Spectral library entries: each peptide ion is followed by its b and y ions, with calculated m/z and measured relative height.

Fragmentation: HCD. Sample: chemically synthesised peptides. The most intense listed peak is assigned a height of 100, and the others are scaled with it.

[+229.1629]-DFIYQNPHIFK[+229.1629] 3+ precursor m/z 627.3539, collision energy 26
345.197 6 b1
376.276 18 y1
387.247 18 y4^2
435.774 78 y5^2
492.266 5 b2
492.795 7 y6^2
523.344 100 y2
556.824 4 y7^2
605.350 32 b3
622.817 82 b8^2
636.428 79 y3
638.356 4 y8^2
679.359 40 b9^2
694.898 2 y9^2
752.893 8 b10^2
768.413 22 b4
773.487 19 y4
870.540 21 y5
896.472 27 b5
984.583 4 y6
1010.514 67 b6
1244.626 2 b8

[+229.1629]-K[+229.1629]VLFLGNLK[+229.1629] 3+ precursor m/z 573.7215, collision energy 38
294.218 18 b1^2
343.752 47 b2^2
376.276 46 y1
400.294 100 b3^2
473.828 91 b4^2
489.360 22 y2
530.370 44 b5^2
558.881 26 b6^2
587.428 9 b1
603.403 17 y3
615.902 34 b7^2
660.424 72 y4
672.444 10 b8^2
686.497 8 b2
773.508 42 y5
799.581 9 b3
920.577 22 y6
946.649 7 b4
1033.661 7 y7
1059.733 3 b5
1116.755 2 b6
1132.729 5 y8
1230.797 4 b7

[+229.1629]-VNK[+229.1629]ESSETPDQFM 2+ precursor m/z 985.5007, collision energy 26
150.058 1 y1
297.127 3 y2
329.239 5 b1
425.185 3 y3
443.282 1 b2
552.327 2 b6^2
616.848 12 b7^2
637.265 34 y5
667.372 34 b8^2
715.898 1 b9^2
738.313 9 y6
773.412 100 b10^2
800.539 2 b3
837.441 77 b11^2
910.975 74 b12^2
929.582 4 b4
1016.614 2 b5
1041.419 1 y9
1103.646 2 b6
1232.689 7 b7
1333.736 15 b8
1545.816 1 b10

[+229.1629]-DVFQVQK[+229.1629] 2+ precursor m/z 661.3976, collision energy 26
345.197 90 b1
376.276 62 y1
444.266 87 b2
504.334 85 y2
591.334 54 b3
603.403 66 y3
719.393 78 b4
731.461 59 y4
818.461 72 b5
878.530 100 y5
946.520 43 b6
977.598 60 y6

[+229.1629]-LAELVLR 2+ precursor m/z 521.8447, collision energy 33
175.119 100 y1
288.203 5 y2
343.254 22 b1
387.271 2 y3
414.291 11 b2
500.355 30 y4
543.334 48 b3
629.398 7 y5
656.418 54 b4
700.435 25 y6
755.486 69 b5
868.570 25 b6

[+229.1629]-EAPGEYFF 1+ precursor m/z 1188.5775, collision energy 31
313.155 3 y2
359.213 79 b1
430.250 100 b2
527.303 7 b3
584.324 14 b4
713.367 74 b5
759.335 29 y6
830.372 11 y7
876.430 54 b6
1023.498 31 b7

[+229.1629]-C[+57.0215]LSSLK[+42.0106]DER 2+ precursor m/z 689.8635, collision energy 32
175.119 21 y1
304.162 100 y2
390.201 14 b1
419.188 2 y3
503.285 7 b2
589.294 1 y4
590.317 5 b3
677.349 8 b4
702.378 1 y5
789.410 2 y6
790.433 7 b5
876.442 4 y7
960.539 4 b6
989.526 4 y8
1075.566 23 b7
1204.608 3 b8

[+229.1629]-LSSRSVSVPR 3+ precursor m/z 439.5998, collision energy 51
175.119 100 y1
272.172 61 y2
337.213 27 b4^2
343.254 57 b1
371.240 8 y3
380.729 8 b5^2
430.286 41 b2
444.257 3 y8^2
458.272 35 y4
473.780 4 b7^2
517.318 19 b3
557.341 11 y5
644.373 18 y6

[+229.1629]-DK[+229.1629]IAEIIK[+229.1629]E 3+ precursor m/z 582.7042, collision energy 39
148.060 2 y1
345.197 27 b1
351.731 27 b2^2
408.273 26 b3^2
443.792 32 b4^2
505.318 33 y2
508.313 100 b5^2
564.855 57 b6^2
618.402 35 y3
621.397 25 b7^2
701.458 30 y8^2
702.455 8 b2
731.486 19 y4
860.529 15 y5
886.576 4 b4
931.566 20 y6
1015.619 16 b5
1044.650 5 y7
1128.703 10 b6
1241.787 5 b7

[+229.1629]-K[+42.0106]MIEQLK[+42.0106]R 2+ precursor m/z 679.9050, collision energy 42
175.119 82 y1
345.224 10 y2
400.276 100 b1
458.309 7 y3
531.316 39 b2
586.367 18 y4
644.400 22 b3
715.410 10 y5
773.443 21 b4
828.494 4 y6
901.501 15 b5
959.534 7 y7
1014.586 5 b6